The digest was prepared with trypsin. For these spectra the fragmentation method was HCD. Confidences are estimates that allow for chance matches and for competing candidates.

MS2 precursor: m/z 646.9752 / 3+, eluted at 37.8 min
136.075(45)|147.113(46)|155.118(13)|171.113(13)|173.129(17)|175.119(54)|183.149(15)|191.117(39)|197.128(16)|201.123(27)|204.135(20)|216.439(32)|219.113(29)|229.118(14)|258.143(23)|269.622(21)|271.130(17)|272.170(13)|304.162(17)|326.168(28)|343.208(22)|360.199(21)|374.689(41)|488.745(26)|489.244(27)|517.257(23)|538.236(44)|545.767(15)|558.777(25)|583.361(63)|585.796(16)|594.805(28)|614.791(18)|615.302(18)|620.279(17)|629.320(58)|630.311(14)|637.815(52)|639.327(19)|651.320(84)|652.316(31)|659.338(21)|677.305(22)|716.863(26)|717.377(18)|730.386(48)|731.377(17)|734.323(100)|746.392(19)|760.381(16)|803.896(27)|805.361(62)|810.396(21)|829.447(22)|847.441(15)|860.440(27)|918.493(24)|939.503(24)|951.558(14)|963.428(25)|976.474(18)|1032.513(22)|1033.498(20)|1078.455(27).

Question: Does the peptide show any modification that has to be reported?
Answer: No, there is none to report.

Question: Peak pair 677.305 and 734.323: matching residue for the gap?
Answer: They sit 57.018 apart, and that matches glycine (G) (residue mass 57.021).

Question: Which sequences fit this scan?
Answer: HREDIPLDGTAGGMEGQR 0.99

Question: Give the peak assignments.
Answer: 734.323 [y7], 651.320 [b5], 805.361 [y8], 175.119 [y1], 538.236 [b4], 374.689 [b6^2], 326.168 [b5^2], 1078.455 [y11], 489.244 [y4], 488.745 [b8^2], 963.428 [y10], 558.777 [b10-H2O^2], 517.257 [b9^2], 677.305 [y6], 269.622 [b4^2], 360.199 [y3], 1033.498 [b9], 976.474 [b8], 620.279 [y5]

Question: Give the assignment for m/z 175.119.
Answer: m/z: 175.119 | Ion: y1 | Description: the last residue (R), charge 1+

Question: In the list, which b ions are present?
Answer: b4, b5, b6, b8 and b9.

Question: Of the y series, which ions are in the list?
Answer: y1, y3, y4, y5, y6, y7, y8, y10 and y11.

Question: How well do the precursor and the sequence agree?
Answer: Theoretical m/z 646.9744; mass error +1.2 ppm.